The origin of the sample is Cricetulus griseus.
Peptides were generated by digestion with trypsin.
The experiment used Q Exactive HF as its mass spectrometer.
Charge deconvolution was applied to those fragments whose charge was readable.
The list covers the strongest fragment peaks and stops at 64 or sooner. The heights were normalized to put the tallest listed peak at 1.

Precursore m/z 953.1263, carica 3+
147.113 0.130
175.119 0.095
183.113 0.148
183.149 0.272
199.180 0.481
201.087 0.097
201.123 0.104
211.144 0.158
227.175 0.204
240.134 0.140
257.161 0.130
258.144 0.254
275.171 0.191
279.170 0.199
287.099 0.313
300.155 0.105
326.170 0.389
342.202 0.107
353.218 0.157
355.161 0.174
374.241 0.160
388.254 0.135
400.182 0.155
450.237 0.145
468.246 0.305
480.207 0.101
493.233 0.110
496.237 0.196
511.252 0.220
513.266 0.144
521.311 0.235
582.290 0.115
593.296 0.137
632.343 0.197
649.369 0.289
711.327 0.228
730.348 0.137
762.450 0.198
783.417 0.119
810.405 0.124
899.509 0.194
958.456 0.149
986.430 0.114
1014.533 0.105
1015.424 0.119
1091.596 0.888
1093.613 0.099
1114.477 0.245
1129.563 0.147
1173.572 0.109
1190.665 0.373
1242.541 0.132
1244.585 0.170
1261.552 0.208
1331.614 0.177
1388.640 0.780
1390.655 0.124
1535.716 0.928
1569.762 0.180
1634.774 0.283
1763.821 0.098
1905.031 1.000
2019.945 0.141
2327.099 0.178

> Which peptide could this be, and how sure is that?
  LLDGNPLDGQAEVFGSDDDHIQFVQK 0.99

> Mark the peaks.
1535.716 y13 | 1388.640 y12 | 199.180 a2 | 326.170 PLD internal | 287.099 DGN internal | 649.369 y5 | 1634.774 y14 | 183.149 PL-CO internal | 258.144 y2-NH3 | 521.311 y4 | 511.252 PLDGQ internal | 227.175 b2 | 762.450 y6 | 632.343 y5-NH3 | 496.237 b5-NH3 | 899.509 y7 | 275.171 y2 | 2327.099 y21-H2O | 1331.614 y11 | 1244.585 y10 | 374.241 y3 | 211.144 PL internal | 400.182 LDGN internal | 1129.563 y9 | 513.266 b5 | 2019.945 y18 | 593.296 b6-NH3 | 147.113 y1 | 257.161 y2-H2O | 582.290 PLDGQA internal | 342.202 b3 | 1014.533 y8 | 300.155 AEV internal | 1763.821 y15 | 201.087 AE internal